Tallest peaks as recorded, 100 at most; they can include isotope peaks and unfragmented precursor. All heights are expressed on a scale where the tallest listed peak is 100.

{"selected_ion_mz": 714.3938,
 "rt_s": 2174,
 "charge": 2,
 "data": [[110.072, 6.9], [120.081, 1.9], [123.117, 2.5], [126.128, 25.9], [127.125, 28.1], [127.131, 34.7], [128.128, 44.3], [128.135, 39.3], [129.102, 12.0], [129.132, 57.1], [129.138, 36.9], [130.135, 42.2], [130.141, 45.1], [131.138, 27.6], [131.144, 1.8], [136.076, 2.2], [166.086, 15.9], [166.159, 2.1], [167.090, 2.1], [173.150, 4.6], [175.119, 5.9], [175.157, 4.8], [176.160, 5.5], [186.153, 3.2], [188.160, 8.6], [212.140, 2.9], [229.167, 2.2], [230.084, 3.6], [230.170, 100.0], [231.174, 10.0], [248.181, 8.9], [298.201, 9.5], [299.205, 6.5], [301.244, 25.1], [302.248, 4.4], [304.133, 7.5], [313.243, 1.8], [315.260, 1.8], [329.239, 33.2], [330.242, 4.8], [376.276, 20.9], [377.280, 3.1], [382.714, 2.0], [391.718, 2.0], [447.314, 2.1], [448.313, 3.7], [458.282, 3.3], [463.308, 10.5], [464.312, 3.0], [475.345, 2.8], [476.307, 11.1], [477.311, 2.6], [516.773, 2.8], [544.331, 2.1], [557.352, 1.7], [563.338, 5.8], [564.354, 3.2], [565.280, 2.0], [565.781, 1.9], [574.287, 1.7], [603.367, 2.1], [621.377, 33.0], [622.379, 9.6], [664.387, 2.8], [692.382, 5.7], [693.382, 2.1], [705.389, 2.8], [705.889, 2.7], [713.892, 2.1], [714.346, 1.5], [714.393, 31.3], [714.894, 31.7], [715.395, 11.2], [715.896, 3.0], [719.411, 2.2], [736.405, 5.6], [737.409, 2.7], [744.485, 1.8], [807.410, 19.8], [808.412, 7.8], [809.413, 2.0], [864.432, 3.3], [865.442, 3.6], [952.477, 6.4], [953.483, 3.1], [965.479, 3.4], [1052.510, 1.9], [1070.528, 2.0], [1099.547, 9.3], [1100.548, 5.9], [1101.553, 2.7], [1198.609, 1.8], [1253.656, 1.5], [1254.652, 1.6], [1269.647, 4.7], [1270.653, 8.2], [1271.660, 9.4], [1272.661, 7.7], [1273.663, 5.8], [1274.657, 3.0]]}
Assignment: [TMT6plex]-VFSEDGTSK[TMT6plex] (prob. 0.99)
Elemental formula: C57[13C]8H104N12[15N]2O21
Calculated mass: 1426.7710 Da
Share of listed intensity explained: 81%
Bonds covered: 8 of 8
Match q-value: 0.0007
Taxon: Mus musculus
Explained peaks:
120.081 → Imm-F
126.128 → tag reporter
127.125 → tag reporter
127.131 → tag reporter
128.128 → tag reporter
128.135 → tag reporter
129.132 → tag reporter
129.138 → tag reporter
130.135 → tag reporter
130.141 → tag reporter
131.138 → tag reporter
131.144 → tag reporter
230.170 → cleaved tag
231.174 → cleaved tag iso1
301.244 → a1+
302.248 → a1+ iso1
329.239 → b1+
330.242 → b1+ iso1
376.276 → y1+
377.280 → y1+ iso1
448.313 → a2+
463.308 → y2+
464.312 → y2+ iso1
476.307 → b2+
477.311 → b2+ iso1
563.338 → b3+
564.354 → y3+
603.367 → y4-H2O+
621.377 → y4+
622.379 → y4+ iso1
664.387 → a4+
692.382 → b4+
693.382 → b4+ iso1
705.389 → precursor-H2O++
705.889 → precursor-H2O++ iso1
714.393 → precursor++
714.894 → precursor++ iso1
715.395 → precursor++ iso2
715.896 → precursor++ iso3
736.405 → y5+
737.409 → y5+ iso1
807.410 → b5+
808.412 → b5+ iso1
809.413 → b5+ iso2
864.432 → b6+
865.442 → y6+
952.477 → y7+
953.483 → y7+ iso1
965.479 → b7+
1052.510 → b8+
1099.547 → y8+
1100.548 → y8+ iso1
1101.553 → y8+ iso2

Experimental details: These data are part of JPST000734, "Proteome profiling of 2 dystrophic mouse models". Source organism: Mus musculus. Conditions of this sample: strain: C57BL/6 background; material: tibialis anterior muscle; health: mixed: healthy and Duchenne muscular dystrophy models; time: 16 weeks of age; multiplexed genotypes: wild type, mdx, mdx52 (3 mice each); fraction: IEF fraction 35. Proteins were digested with trypsin. Recorded with HCD fragmentation (instrument: Q Exactive).